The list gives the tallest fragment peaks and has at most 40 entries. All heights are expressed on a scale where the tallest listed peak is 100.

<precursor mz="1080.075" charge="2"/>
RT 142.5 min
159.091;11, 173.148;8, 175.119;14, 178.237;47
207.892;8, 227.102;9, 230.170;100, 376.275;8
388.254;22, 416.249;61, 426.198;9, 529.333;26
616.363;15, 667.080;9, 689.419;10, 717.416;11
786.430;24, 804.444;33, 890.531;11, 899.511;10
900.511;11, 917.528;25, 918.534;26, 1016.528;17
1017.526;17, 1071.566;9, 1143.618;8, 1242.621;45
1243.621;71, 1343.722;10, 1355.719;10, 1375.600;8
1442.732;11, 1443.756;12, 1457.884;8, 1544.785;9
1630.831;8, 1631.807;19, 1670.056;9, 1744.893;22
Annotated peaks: 175.119 is y1, 1016.528 is y9, 1242.621 is y11, 1355.719 is y12, 1442.732 is y13, 1630.831 is y15, 416.249 is b1, 529.333 is b2, 616.363 is b3, 717.416 is b4, 804.444 is b5, 917.528 is b6, 1143.618 is b8, 786.430 is b5-H2O, 899.511 is b6-H2O, 388.254 is a1, 689.419 is a4, 1071.566 is precursor-NH3 2+, 227.102 is int(PE), 426.198 is int(PEAQ), 159.091 is imm. W, 230.170 is whole tag, 900.511 is b6-H2O isotope, 918.534 is b6 isotope, 1017.526 is y9 isotope
Best match: (tmt)-WLSTSIPEAQWQGSLAR (99%)
Intensity explained: 68%
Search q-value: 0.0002
Protein match: Fatty acid synthase (FASN, A0ABI7YDG3)
Location: 865-881
Protein's organism: Felis catus
Order taken from the database: P7-E8, A9-A16

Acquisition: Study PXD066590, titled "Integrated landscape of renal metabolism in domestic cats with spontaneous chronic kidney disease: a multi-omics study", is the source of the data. Sample species: Felis catus. The sample: material: kidney cortex. The digesting enzyme was trypsin. The mass spectrometer used for acquisition was Orbitrap Fusion Lumos.